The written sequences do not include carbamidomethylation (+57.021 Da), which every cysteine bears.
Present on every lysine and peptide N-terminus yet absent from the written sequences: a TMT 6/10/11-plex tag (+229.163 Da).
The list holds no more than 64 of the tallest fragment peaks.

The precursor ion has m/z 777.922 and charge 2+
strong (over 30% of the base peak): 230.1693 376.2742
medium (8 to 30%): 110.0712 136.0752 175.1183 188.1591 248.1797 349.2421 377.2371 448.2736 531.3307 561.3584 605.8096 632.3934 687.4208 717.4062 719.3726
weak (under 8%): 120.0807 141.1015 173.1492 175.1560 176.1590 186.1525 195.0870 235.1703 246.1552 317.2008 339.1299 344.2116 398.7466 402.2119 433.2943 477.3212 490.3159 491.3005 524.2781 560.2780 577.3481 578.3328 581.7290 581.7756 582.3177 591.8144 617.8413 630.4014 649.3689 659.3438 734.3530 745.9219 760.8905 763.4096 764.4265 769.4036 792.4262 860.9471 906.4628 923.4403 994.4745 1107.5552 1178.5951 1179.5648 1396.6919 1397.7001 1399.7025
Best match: FALACNASDK, very strong
Chemical formula: C62[13C]8H113N15[15N]2O20S
Species: Mus musculus
Neutral mass: 1553.829 Da
Order taken from the database: none
Ions assigned:
m/z 120.0807: imm. F
m/z 230.1693: whole tag
m/z 349.2421: a1
m/z 376.2742: y1
m/z 377.2371: b1
m/z 448.2736: b2
m/z 491.3005: y2
m/z 561.3584: b3
m/z 578.3328: y3
m/z 632.3934: b4
m/z 649.3689: y4
m/z 763.4096: y5
m/z 764.4265: a5
m/z 769.4036: precursor-NH3++
m/z 792.4262: b5
m/z 906.4628: b6
m/z 923.4403: y6
m/z 994.4745: y7
m/z 1107.5552: y8
m/z 1178.5951: y9
m/z 1179.5648: b9

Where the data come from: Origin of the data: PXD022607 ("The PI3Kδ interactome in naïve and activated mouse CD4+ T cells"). Organism of origin: Mus musculus. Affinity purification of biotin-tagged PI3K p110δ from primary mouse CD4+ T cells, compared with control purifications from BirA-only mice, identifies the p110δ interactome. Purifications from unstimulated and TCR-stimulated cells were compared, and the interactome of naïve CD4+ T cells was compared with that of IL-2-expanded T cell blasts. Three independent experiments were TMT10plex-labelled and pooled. Sample conditions: material: CD4+ T cell blasts; extract: streptavidin affinity purification; mixed: p110δ-AviTag vs control pull-down, unstimulated vs TCR-stimulated. Proteolysis was carried out with trypsin. Instrument: Q Exactive Plus, HCD.